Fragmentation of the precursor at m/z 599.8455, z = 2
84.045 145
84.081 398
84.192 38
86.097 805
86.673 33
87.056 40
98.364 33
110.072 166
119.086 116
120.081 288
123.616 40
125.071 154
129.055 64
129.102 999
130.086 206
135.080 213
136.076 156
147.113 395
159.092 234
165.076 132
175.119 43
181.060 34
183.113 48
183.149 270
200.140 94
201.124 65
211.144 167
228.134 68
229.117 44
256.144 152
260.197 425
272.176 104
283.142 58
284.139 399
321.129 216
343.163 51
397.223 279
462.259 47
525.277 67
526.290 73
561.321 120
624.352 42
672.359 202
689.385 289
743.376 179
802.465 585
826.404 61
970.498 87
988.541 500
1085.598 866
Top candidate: LPWIQVSDLK - 99%
Modifications: none
Chemical formula: C57H91N13O15
Monoisotopic mass: 1197.6758 Da
Precursor mass error: +0.6 ppm
Matched intensity: 76%
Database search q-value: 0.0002
Protein match: Thiol-disulfide isomerase or thioredoxin (SAMN05444388_104202, A0A1M5MKR5)
Taxon: Flavobacterium johnsoniae
Observed mass: 1197.676 Da
Annotated peaks: 129.102 = y_1-H2O, 1085.598 = y_9, 86.097 = immonium L/I, 802.465 = y_7, 988.541 = y_8, 260.197 = y_2, 284.139 = internal-PW, 84.081 = immonium K-NH3, 147.113 = y_1, 689.385 = y_6, 397.223 = b_3, 183.149 = a_2, 159.092 = immonium W, 130.086 = y_1-NH3, 672.359 = y_6-NH3, 211.144 = b_2, 256.144 = internal-PW-CO, 84.045 = immonium Q-NH3, 561.321 = y_5, 200.140 = internal-QV-CO, 228.134 = internal-QV, 525.277 = internal-PWIQ, 201.124 = internal-DL-CO, 462.259 = y_4, 229.117 = internal-DL, 624.352 = internal-PWIQV

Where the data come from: This sample is of Flavobacterium johnsoniae origin. Experimental condition: strain: CJ1827 (streptomycin-resistant derivative of ATCC 17061); material: cell lysate; medium: Casitone Yeast Extract (CYE); extract: anti-GFP co-immunoprecipitation after DSSO cross-linking. The proteins underwent trypsin digestion. Source instrument: Q Exactive Plus. Where isotope peaks gave a fragment's charge, it was converted to its singly charged m/z.